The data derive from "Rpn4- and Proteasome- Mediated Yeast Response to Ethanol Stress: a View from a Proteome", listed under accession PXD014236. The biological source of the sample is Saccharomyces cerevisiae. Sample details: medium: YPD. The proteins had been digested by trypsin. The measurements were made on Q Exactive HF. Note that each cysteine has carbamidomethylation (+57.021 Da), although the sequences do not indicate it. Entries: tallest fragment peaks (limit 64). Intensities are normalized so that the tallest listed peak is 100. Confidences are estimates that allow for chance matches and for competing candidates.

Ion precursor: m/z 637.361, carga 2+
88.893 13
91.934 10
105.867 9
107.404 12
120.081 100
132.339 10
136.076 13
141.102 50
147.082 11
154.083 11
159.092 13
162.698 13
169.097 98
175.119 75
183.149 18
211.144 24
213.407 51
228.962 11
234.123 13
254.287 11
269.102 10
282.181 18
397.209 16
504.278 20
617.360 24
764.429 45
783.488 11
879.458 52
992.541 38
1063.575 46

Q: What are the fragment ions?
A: 175.12 y1 | 504.28 y4 | 617.36 y5 | 764.43 y6 | 879.46 y7 | 992.54 y8 | 1063.58 y9 | 211.14 b2 | 282.18 b3 | 183.15 a2 | 141.10 PA-CO internal | 169.10 PA internal | 397.21 PALD internal | 120.08 imm F

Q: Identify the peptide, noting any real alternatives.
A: IPALDFILTDR (prob. 99%)

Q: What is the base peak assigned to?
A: The ion at m/z 120.081 is imm F, corresponding to the immonium ion of phenylalanine.